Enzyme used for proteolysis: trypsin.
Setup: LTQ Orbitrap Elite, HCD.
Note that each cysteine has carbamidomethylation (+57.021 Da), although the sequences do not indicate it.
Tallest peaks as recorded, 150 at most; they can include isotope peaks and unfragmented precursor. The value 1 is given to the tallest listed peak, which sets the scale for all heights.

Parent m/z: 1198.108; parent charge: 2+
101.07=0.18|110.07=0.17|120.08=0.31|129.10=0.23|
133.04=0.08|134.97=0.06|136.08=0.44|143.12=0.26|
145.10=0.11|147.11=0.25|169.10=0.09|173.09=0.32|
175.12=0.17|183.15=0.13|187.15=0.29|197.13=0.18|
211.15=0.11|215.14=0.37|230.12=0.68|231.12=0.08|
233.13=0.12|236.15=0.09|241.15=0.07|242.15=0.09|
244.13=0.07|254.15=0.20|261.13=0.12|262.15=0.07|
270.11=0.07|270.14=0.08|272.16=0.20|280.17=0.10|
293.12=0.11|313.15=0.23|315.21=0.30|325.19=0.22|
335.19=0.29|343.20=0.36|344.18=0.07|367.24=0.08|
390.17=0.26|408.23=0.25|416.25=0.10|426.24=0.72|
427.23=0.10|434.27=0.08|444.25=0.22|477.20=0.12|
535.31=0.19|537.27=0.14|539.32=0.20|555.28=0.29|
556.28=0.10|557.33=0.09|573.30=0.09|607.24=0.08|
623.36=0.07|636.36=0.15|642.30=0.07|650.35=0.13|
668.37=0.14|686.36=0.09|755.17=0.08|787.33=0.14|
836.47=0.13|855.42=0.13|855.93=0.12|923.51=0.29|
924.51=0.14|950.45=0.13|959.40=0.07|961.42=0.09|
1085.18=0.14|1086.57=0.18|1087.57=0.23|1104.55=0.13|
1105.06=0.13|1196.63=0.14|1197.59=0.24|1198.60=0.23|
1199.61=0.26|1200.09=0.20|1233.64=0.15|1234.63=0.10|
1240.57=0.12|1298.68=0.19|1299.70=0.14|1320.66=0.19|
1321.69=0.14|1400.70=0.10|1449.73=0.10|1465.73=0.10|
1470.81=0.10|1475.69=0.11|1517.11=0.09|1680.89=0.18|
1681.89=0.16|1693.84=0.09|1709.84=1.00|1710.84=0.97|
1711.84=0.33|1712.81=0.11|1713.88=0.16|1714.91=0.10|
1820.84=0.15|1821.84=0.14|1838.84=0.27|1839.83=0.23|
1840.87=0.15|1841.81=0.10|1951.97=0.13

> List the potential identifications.
#1 TAGITIEPYESFYSSLTTVSTK (confidence 0.99)

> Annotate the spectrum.
147.11 (y1), 335.19 (y3), 434.27 (y4), 535.31 (y5), 636.36 (y6), 836.47 (y8), 923.51 (y9), 1086.57 (y10), 1233.64 (y11), 1320.66 (y12), 1449.73 (y13), 1709.84 (y15), 855.42 (y15^2+), 1838.84 (y16), 1951.97 (y17), 173.09 (b2), 230.12 (b3), 343.20 (b4), 444.25 (b5), 557.33 (b6), 686.36 (b7), 129.10 (y1-H2O), 416.25 (y4-H2O), 1820.84 (y16-H2O), 325.19 (b4-H2O), 426.24 (b5-H2O), 539.32 (b6-H2O), 668.37 (b7-H2O), 145.10 (a2), 315.21 (a4), 187.15 (internal-IT-CO), 197.13 (internal-IT-H2O), 215.14 (internal-IT), 233.13 (internal-PY-CO), 242.15 (internal-AGI), 254.15 (internal-GIT-H2O), 261.13 (internal-PY), 272.16 (internal-GIT), 293.12 (internal-YE), 344.18 (internal-TIE), 390.17 (internal-EPY), 477.20 (internal-PYES), 787.33 (internal-PYESFY), 120.08 (imm. F), 136.08 (imm. Y), 231.12 (b3 13C), 924.51 (y9 13C), 1087.57 (y10 13C), 1710.84 (y15 13C), 1711.84 (y15 13C2), 1821.84 (y16-H2O 13C), 1839.83 (y16 13C)